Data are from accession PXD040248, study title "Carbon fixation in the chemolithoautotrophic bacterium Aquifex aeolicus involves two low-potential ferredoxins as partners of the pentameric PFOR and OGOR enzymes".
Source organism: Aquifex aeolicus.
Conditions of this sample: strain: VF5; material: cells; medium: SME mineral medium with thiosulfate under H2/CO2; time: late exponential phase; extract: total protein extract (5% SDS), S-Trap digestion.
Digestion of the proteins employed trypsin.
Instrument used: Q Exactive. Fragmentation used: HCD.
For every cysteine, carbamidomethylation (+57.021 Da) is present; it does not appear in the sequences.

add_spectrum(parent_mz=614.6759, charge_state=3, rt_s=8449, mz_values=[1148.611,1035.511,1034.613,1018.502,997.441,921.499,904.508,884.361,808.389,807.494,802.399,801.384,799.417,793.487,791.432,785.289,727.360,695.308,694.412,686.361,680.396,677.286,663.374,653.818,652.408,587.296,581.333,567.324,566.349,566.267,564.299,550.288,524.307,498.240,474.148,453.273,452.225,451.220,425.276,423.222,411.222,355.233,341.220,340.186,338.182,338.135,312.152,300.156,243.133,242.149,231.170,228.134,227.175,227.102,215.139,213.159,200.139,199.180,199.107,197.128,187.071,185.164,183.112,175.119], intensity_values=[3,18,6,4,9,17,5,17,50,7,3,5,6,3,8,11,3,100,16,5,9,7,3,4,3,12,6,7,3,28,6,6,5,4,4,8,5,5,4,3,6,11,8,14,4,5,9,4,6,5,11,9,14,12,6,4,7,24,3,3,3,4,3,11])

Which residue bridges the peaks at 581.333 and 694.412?
The gap comes to 113.079. The residue that fits is leucine or isoleucine (L/I), residue mass 113.084.

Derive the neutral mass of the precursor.
1841.006 Da, i.e. (m/z − 1.00728) × 3.

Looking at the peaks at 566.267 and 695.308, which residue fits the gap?
Peak-to-peak difference 129.041; matches glutamate (E), residue mass 129.043.

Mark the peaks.
175.12 y1, 199.11 internal-PE-CO, 199.18 a2, 200.14 internal-LN-CO, 215.14 internal-EL-CO, 227.10 internal-PE, 227.18 b2, 228.13 internal-LN, 242.15 internal-LQ, 243.13 internal-EL, 338.18 y2, 340.19 internal-PEL, 341.22 internal-LLN, 355.23 b3, 452.23 y3, 453.27 internal-PELL, 564.30 b5-NH3, 566.27 y4, 581.33 b5, 680.40 internal-PELLNL, 694.41 b6, 695.31 y5, 799.42 y13-H2O^2+, 807.49 b7, 808.39 y6, 904.51 b8-NH3, 1018.50 y8-NH3, 1034.61 b9, 1035.51 y8, 1148.61 y9

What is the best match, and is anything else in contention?
LLQPELLNLIENNYR (prob. 99%)

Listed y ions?
y1, y2, y3, y4, y5, y6, y8 and y9.

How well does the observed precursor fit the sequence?
The deviation from the calculated m/z of 614.6755 is +0.6 ppm.

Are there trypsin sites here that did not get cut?
No missed sites.